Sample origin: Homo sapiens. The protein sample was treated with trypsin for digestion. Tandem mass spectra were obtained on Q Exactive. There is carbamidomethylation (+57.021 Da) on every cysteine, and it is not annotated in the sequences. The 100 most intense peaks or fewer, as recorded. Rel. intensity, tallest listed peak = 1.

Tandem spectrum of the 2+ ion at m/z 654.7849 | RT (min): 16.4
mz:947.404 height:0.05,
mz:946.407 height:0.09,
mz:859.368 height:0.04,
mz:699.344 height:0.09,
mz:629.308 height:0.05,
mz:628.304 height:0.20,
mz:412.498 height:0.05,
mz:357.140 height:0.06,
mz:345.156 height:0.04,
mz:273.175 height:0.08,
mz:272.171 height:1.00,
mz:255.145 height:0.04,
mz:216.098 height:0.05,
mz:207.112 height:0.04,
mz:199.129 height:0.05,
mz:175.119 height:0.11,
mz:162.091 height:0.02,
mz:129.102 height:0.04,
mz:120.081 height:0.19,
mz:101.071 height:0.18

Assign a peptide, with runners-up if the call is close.
FSQSCAPGSDPR
Match confidence: 99%

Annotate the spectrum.
y1 at 175.119; y2 at 272.171; y6 at 628.304; y7 at 699.344; y8 at 859.368; y9 at 946.407; y2-NH3 at 255.145; b3-H2O at 345.156; a2 at 207.112; int. SQ at 216.098; int. PGSD at 357.140; imm Q at 101.071; imm F at 120.081; y2 iso1 at 273.175; y6 iso1 at 629.308; y9 iso1 at 947.404

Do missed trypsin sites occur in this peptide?
Missed sites: 0.

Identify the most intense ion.
Peak at m/z 272.171, assigned y2: the last 2 residues (PR), charge 1+.

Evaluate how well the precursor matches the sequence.
The calculated m/z is 654.7855, so the error is -0.9 ppm.